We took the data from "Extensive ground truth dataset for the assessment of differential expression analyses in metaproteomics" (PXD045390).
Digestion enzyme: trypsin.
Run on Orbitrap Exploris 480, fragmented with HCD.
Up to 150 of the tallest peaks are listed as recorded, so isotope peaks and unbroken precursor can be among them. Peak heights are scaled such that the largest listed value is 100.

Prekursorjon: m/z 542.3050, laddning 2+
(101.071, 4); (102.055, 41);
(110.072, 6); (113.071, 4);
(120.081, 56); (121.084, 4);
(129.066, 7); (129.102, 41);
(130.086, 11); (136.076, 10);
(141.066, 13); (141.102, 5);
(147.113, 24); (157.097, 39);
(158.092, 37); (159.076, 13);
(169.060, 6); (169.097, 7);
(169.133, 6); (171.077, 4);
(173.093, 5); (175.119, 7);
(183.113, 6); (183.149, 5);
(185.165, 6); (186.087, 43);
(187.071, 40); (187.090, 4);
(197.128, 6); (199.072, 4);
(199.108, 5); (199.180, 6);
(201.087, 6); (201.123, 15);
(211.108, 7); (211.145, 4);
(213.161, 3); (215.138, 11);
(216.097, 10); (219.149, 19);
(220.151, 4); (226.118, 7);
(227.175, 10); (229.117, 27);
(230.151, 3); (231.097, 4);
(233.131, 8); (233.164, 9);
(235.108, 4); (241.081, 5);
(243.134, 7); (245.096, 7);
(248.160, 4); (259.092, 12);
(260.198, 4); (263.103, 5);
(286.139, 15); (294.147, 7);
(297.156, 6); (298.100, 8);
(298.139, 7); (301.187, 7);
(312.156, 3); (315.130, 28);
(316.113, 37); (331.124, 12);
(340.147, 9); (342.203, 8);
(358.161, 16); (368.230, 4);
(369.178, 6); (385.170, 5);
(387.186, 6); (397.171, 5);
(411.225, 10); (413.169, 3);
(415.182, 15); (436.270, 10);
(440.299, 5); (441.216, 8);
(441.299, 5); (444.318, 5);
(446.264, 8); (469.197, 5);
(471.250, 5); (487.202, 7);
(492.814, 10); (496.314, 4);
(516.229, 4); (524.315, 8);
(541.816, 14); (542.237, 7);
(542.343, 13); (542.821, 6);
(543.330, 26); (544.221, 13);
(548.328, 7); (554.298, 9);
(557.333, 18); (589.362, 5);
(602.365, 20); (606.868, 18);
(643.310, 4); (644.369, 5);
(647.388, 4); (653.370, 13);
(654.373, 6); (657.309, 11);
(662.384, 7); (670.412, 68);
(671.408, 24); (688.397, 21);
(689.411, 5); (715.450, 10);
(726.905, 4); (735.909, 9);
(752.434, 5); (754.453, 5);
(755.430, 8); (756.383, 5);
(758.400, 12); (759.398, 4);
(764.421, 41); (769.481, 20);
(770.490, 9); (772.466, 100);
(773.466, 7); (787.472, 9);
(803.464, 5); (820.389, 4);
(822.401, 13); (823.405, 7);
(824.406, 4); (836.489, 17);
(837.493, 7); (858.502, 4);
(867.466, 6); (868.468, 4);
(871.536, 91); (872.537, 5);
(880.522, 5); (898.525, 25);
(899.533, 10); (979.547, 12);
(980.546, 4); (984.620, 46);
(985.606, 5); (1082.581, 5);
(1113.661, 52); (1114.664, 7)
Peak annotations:
y1 +K: 147.113
y2 +L: 260.198
y4 +AL: 444.318
y6 +PE: 670.412
y7 +V: 769.481
y8 +E: 898.525
b2 +NA: 186.087
b3 +E: 315.130
y1-H2O: 129.102
y1-NH3: 130.086
b2-NH3: 169.060
b3-NH3: 298.100
b4-NH3: 397.171
a2: 158.092
imm E: 102.055
b2 13C: 187.090
y7 13C: 770.490
y8 13C: 899.533
Peptide: NAEVPEALLK
Confidence: 0.99
Other candidates: n/a
Calculated mass: 1082.5972 Da
Cleavages seen: 6 of 9
Order taken from the database: N1-A2, P5-E6, A7-L8
Likely interfering peptide: VGEEVEIVGIRPTTK, 3+, precursor 542.97. Ions: b2 157.097, y2 248.160, b3 286.139, b4 415.182, y5 602.365, y6 715.450, y7 772.466, y8 871.536, y9 984.620, y10 1113.661